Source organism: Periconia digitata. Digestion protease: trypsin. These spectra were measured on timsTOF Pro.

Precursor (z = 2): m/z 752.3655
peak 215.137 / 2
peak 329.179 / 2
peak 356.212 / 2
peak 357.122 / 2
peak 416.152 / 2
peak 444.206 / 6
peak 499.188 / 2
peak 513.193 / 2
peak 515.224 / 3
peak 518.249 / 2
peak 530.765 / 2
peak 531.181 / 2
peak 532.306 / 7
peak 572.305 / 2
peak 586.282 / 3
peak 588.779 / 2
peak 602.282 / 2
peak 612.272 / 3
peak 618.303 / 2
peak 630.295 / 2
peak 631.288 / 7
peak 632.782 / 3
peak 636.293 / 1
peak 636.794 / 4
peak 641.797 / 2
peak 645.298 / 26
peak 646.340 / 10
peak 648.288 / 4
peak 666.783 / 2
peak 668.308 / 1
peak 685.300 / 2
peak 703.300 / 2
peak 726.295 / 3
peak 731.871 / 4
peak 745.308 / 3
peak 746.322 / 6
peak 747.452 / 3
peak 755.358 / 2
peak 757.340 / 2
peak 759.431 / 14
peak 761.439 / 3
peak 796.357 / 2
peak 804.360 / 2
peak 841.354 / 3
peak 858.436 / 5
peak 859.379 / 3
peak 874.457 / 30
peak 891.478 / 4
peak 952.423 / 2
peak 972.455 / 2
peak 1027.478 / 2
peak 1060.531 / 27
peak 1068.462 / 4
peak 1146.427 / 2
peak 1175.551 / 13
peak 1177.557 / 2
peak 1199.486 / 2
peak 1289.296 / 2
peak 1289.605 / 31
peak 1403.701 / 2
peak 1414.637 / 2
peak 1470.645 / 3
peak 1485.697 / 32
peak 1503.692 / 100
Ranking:
1. TINDWDLNTGQVK [very strong]
Modified residues: none; Elemental formula: C65H102N18O23; Matched intensity: 44%; Cleavages seen: 7 of 12; Protein's organism: Periconia digitata; Residues whose order the peaks leave open: T1-I2, T9-K13
What each peak is: {"b2": 215.14, "b3": 329.18, "int. NDW": 416.15, "b4": 444.21, "y9++": 530.77, "int. NDWD": 531.18, "y5": 532.31, "b5-H2O": 612.27, "b5": 630.30, "y11-H2O++": 636.29, "y11-NH3++": 636.79, "y11++": 645.30, "y6": 646.34, "b6": 745.31, "y7": 759.43, "b7-NH3": 841.35, "y8": 874.46, "b8": 972.46, "y9": 1060.53, "y10": 1175.55, "y11": 1289.61}